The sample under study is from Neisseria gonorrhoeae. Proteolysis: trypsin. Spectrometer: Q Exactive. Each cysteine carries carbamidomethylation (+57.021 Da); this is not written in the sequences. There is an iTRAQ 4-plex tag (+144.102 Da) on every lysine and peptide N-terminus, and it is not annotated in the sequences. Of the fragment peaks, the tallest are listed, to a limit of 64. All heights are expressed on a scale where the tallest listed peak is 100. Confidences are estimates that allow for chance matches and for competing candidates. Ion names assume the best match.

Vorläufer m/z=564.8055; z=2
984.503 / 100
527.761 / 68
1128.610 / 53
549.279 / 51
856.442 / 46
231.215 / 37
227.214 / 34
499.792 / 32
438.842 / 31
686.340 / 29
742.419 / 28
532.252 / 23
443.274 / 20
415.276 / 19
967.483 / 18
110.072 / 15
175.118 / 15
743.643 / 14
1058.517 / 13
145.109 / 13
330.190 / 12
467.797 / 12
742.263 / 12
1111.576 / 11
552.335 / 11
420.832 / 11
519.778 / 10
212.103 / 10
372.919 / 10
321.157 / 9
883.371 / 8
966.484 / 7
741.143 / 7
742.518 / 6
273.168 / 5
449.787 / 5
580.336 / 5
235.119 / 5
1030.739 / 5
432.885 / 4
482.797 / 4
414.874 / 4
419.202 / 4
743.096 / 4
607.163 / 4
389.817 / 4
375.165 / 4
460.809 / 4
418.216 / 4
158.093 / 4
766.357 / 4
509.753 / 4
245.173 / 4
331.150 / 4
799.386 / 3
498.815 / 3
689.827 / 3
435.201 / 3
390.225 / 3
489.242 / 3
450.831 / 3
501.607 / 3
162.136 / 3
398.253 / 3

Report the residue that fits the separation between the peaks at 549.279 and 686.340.
For a gap of 137.061, the match is histidine (H), with residue mass 137.059.

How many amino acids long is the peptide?
A total of 8 residues.

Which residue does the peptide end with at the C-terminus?
It is arginine (R).

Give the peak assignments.
110.07	immonium H
145.11	cleaved tag
158.09	y1-NH3
175.12	y1
245.17	a1
273.17	b1
321.16	y2-NH3
330.19	b2
375.17	internal PNY
415.28	a3
435.20	y3-NH3
443.27	b3
532.25	y4-NH3
549.28	y4
552.34	a4
580.34	b4
686.34	y5
856.44	y7
1128.61	p

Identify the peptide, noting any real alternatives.
QGIHPNYR
Estimated confidence: very strong, 99%
Could also be: nothing close

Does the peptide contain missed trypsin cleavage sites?
There are none.